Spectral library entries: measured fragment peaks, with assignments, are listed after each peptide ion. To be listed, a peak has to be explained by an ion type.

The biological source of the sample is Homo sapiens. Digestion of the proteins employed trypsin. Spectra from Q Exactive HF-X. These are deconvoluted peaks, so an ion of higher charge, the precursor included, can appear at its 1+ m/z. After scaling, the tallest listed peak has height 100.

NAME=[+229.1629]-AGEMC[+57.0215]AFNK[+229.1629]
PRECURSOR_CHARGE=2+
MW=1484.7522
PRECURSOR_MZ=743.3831
mass/charge abundance   Annotation
-----------------------------------
120.081     3           imm(F)
230.171     100         intact tag
273.213     12          a1
301.208     11          b1
358.229     6           b2
376.276     19          y1
459.277     7           a3
487.272     19          b3
490.320     12          y2
618.313     7           b4
637.389     9           y3
708.426     8           y4
750.349     6           a5
778.344     10          b5
821.385     4           a6
849.382     11          b6
868.458     6           y5
968.455     4           a7
996.451     6           b7
999.497     5           y6
1110.493    3           b8
1185.561    6           y8
1485.761    70          prec
END
Estimated confidence: very strong, 99%